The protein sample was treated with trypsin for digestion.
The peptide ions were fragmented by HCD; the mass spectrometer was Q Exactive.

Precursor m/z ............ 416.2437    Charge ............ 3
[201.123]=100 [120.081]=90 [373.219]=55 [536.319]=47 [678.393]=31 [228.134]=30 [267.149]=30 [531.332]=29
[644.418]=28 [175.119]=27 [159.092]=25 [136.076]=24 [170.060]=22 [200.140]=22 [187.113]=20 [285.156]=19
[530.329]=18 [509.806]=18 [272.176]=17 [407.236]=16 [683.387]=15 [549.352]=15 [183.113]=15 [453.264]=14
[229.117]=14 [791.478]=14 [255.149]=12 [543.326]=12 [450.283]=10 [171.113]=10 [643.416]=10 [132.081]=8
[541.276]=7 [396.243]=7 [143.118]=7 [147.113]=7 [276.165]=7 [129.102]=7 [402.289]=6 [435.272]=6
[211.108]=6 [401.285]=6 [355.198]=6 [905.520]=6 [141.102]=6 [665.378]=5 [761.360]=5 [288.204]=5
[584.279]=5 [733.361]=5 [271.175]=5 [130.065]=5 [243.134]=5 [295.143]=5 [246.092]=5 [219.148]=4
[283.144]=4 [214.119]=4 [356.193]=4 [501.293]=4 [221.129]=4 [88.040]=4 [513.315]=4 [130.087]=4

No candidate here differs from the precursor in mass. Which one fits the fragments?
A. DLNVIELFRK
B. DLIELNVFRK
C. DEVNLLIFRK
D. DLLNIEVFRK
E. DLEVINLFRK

Candidate D. b and y ions matched in the spectrum: 4 for A, 7 for B, 2 for C, 10 for D and 4 for E.

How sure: 0.99
Fragment ions:
- a2, 201.123
- immonium F, 120.081
- y5, 678.393
- y8++, 509.806
- y4, 549.352
- y7++, 453.264
- b2, 229.117
- y6, 791.478
- y3, 450.283
- y6++, 396.243
- y1, 147.113
- y1-H2O, 129.102
- b2-H2O, 211.108
- y7, 905.520
- y8-NH3++, 501.293
- a1, 88.040
- y1-NH3, 130.087